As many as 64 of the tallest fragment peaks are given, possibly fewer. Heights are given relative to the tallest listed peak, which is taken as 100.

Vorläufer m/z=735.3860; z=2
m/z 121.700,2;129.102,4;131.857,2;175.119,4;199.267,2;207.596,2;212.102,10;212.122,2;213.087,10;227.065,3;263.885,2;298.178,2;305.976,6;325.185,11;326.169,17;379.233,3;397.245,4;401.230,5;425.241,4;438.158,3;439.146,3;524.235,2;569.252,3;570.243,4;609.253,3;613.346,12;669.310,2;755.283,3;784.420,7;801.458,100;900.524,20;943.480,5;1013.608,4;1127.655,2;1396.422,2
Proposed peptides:
  EDPN(deam)LVPSISNKR (prob. 65%)
  another sequence or form (prob. 35%)
Observed mass: 1468.757 Da
Matched peaks:
175.12  y1
213.09  int. DP
227.07  b2-H2O
298.18  int. PSI
326.17  int. PN(deam)L
397.25  int. LVPS
401.23  y7^2
425.24  int. PN(deam)LV
439.15  b4-H2O
570.24  b5
613.35  y11^2
669.31  b6
784.42  y7-NH3
801.46  y7
900.52  y8
1013.61  y9

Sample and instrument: Organism: Homo sapiens. Experimental condition: run type: fraction series; material: kidney cortex biopsy, pooled; fraction: gel slice 23. enzyme=trypsin. Mass spectrometer used: Q Exactive HF.